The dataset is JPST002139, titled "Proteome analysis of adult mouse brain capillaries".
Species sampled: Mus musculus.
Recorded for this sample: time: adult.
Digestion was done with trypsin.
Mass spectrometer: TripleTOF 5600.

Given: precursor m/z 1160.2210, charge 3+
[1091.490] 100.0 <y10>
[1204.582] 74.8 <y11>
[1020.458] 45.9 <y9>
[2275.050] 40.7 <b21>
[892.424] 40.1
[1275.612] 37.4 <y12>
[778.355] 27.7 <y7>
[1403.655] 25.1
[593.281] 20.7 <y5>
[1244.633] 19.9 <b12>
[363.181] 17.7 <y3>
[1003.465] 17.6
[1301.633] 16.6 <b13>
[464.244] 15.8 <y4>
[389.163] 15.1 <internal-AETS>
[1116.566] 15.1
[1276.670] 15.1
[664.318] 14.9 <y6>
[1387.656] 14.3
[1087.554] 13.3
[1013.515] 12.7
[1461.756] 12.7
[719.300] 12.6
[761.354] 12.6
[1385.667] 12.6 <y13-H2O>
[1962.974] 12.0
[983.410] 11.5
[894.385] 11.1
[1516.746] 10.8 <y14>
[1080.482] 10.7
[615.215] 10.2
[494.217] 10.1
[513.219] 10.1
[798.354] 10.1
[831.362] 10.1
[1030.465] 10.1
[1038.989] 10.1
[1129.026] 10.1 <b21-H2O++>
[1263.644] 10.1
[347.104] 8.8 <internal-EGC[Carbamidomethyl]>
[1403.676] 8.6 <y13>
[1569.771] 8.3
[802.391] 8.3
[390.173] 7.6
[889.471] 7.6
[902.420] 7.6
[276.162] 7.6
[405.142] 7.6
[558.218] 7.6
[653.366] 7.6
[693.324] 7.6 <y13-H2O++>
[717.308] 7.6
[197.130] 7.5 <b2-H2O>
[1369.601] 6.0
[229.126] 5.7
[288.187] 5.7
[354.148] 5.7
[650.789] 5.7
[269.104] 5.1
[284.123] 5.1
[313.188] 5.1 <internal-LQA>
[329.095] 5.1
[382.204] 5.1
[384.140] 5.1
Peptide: ITAADRTEGSLEGC[Carbamidomethyl]LDC[Carbamidomethyl]LLQALAQNNAETSEK - fairly high, 90%
PTMs: carbamidomethylation on C14 and carbamidomethylation on C17
Chemical formula: C141H236N42O56S2
Precursor error: +1.7 ppm
Matched intensity: 54%
Bond coverage: 13 of 31
Neutral mass: 3477.641 Da
Order not shown by the fragments: I1-E12, C14-L18, Q24-N25, S30-K32